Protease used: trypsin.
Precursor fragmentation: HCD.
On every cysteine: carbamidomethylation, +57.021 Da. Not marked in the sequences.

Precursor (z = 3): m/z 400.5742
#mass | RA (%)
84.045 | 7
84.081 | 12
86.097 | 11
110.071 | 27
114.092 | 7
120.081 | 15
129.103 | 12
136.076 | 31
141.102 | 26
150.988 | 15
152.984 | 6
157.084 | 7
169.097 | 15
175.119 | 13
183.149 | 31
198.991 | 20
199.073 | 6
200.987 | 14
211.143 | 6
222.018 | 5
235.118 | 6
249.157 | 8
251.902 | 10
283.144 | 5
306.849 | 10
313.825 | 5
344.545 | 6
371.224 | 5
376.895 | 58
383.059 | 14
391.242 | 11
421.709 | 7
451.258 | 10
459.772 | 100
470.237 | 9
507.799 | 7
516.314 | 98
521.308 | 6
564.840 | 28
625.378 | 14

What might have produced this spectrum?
{"APLHRPQKPR": 0.99}

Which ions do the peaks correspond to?
459.772,y7^2+
516.314,y8^2+
376.895,y9^3+
183.149,internal PL-CO
564.840,y9^2+
110.071,imm. H
141.102,a2
169.097,b2
625.378,y5
175.119,y1
84.081,imm. K-NH3
391.242,y6^2+
86.097,imm. L/I
451.258,y7-NH3^2+
306.849,y7^3+
507.799,y8-NH3^2+
84.045,imm. Q-NH3
344.545,y8^3+
211.143,internal PL